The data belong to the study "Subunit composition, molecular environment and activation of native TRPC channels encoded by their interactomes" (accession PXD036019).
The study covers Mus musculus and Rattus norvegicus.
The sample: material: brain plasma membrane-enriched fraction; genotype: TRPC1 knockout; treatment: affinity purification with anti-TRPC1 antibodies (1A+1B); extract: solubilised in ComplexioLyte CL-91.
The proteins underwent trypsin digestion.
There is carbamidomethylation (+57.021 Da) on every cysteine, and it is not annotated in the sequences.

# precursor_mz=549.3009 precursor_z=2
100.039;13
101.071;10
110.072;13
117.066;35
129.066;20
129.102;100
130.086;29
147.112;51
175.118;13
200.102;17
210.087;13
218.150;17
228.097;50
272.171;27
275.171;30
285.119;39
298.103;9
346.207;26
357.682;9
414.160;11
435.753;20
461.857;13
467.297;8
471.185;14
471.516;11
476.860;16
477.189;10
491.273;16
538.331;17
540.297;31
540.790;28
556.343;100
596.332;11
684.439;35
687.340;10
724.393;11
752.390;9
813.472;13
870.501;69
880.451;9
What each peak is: y6 = 556.343, y1-H2O = 129.102, y9 = 870.501, y1 = 147.112, b2 = 228.097, b3 = 285.119, y7 = 684.439, parent-H2O^2+ = 540.297, y3 = 275.171, y1-NH3 = 130.086, parent-NH3^2+ = 540.790, y4 = 346.207, AG internal = 129.066, y9^2+ = 435.753, y2 = 218.150, a2 = 200.102, y10-NH3^2+ = 491.273, y8 = 813.472, b2-H2O = 210.087, b1 = 100.039, a7 = 724.393, b4 = 414.160, Q immonium = 101.071, b9 = 880.451, b7 = 752.390
ID: (+27.99)-AQGEKPLAGAK
Probability correct: 0.90
Mods: formylation on the N-terminus
Chemical formula: C47H80N14O16
Calculated monoisotopic mass: 1096.5877 Da
Mass error: -0.4 ppm
Backbone bonds with an ion: 9 of 10
Precursor neutral mass: 1096.587 Da